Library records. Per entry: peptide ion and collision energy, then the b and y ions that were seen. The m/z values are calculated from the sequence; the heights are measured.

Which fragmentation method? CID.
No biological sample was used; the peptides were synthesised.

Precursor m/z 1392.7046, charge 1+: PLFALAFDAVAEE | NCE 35
(429.250,5%) = b4
(447.209,1%) = y4
(518.246,2%) = y5
(542.334,11%) = b5
(613.371,19%) = b6
(633.273,2%) = y6
(760.439,20%) = b7
(780.341,3%) = y7
(851.378,3%) = y8
(875.466,38%) = b8
(946.503,63%) = b9
(964.462,3%) = y9
(1035.499,5%) = y10
(1045.572,100%) = b10
(1116.609,66%) = b11
(1182.568,2%) = y11
(1245.651,99%) = b12
(1295.652,1%) = y12

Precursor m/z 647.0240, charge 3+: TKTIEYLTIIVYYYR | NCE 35
(230.150,3%) = b2
(251.126,2%) = y3^2+
(287.166,1%) = b5^2+
(331.198,2%) = b3
(332.658,2%) = y4^2+
(338.182,15%) = y2
(382.192,9%) = y5^2+
(425.239,3%) = b7^2+
(438.734,9%) = y6^2+
(444.282,3%) = b4
(475.763,7%) = b8^2+
(495.276,7%) = y7^2+
(501.246,38%) = y3
(532.305,23%) = b9^2+
(545.800,8%) = y8^2+
(573.324,13%) = b5
(588.847,69%) = b10^2+
(602.342,19%) = y9^2+
(638.382,100%) = b11^2+
(664.309,94%) = y4
(719.913,22%) = b12^2+
(736.388,11%) = b6
(748.395,8%) = y11^2+
(763.377,60%) = y5
(801.445,23%) = b13^2+
(804.937,5%) = y12^2+
(849.472,8%) = b7
(876.461,33%) = y6
(919.509,6%) = y14^2+
(950.519,8%) = b8
(989.545,3%) = y7
(1063.603,17%) = b9
(1090.593,4%) = y8
(1176.688,6%) = b10
(1275.756,2%) = b11
(1366.741,1%) = y10
(1438.819,1%) = b12
(1601.883,1%) = b13

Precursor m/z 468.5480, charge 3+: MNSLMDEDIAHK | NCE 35
(147.113,1%) = y1
(178.108,1%) = y3^2+
(234.650,3%) = y4^2+
(246.091,10%) = b2
(284.172,2%) = y2
(292.164,2%) = y5^2+
(333.123,2%) = b3
(355.209,5%) = y3
(356.685,8%) = y6^2+
(414.198,4%) = y7^2+
(468.293,1%) = y4
(479.719,10%) = y8^2+
(536.261,12%) = y9^2+
(577.247,3%) = b5
(579.777,92%) = y10^2+
(583.320,3%) = y5
(636.798,100%) = y11^2+
(692.274,2%) = b6
(712.362,2%) = y6
(821.317,1%) = b7
(827.389,4%) = y7
(936.344,1%) = b8
(958.430,3%) = y8
(1049.428,1%) = b9
(1071.514,1%) = y9
(1120.465,1%) = b10